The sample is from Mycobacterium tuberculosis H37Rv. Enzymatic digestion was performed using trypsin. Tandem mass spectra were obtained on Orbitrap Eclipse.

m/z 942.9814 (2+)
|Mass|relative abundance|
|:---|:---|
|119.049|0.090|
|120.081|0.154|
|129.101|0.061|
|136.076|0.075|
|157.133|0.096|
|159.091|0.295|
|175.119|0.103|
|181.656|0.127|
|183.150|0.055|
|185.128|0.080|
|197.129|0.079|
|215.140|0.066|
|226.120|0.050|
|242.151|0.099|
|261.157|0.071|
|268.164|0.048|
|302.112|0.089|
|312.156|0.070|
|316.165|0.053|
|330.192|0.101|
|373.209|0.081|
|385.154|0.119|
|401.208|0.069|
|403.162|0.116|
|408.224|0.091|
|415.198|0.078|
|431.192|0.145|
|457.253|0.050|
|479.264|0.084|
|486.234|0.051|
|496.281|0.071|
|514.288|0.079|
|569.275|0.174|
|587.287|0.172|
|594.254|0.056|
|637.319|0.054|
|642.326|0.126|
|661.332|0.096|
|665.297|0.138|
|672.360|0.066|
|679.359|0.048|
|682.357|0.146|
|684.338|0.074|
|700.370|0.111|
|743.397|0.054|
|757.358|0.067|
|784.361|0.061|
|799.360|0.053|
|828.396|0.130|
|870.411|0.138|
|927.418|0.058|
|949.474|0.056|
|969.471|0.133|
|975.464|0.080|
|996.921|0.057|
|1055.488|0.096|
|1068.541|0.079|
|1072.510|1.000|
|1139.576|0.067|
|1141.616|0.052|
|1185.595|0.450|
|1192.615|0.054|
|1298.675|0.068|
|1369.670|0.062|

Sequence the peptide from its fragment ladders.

The precursor's neutral mass is 1883.948 Da, given m/z 942.9814 and charge 2+.

Reading the y ions from the C-terminus, with water plus a proton (19.018) as the start:
y2 261.157: +242.139 = a gap that fits E + L/I, or K + N (order open)
y3 408.224: +147.067 = F
y4 479.264: +71.040 = A
y5 642.326: +163.062 = Y
y6 757.358: +115.032 = D
y7 828.396: +71.038 = A
y8 975.464: +147.068 = F
y9 1072.510: +97.046 = P
y10 1185.595: +113.085 = L/I
y11 1298.675: +113.080 = L/I
The whole peptide (MH+) lies 586.28 above the last y ion, matching a stretch that the mass alone does not identify

From the N-terminus, the b series, with one proton (1.007) as its origin:
b2 185.128: +184.121 = a gap that fits A + L/I (order open)
b4 486.234: +301.106 = a gap that fits D + W (order open)
b5 587.287: +101.053 = T
b6 700.370: +113.083 = L/I

That gives [184.121][301.106]TLLPFADYAF[242.139]; these steps do not settle the rest. Mass does not tell L from I, so L stands for either.

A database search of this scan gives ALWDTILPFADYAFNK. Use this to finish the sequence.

- AL: calculated 184.121, observed 184.121
- WD: calculated 301.106, observed 301.106
- NK: calculated 242.138, observed 242.139
The peptide's calculated mass is 1883.946 Da.

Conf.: 99%
Annotation: 120.081 = imm(F), 129.101 = y1-H2O, 136.076 = imm(Y), 157.133 = a2, 159.091 = imm(W), 185.128 = b2, 197.129 = internal TI-H2O, 215.140 = internal TI, 261.157 = y2, 302.112 = internal WD, 316.165 = internal PFA, 385.154 = internal WDT-H2O, 403.162 = internal WDT, 408.224 = y3, 415.198 = internal LWD, 431.192 = internal PFAD, 479.264 = y4, 486.234 = b4, 569.275 = b5-H2O, 587.287 = b5, 594.254 = internal PFADY, 642.326 = y5, 665.297 = internal PFADYA, 682.357 = b6-H2O, 700.370 = b6, 757.358 = y6, 828.396 = y7, 975.464 = y8, 1055.488 = y9-NH3, 1072.510 = y9, 1185.595 = y10, 1298.675 = y11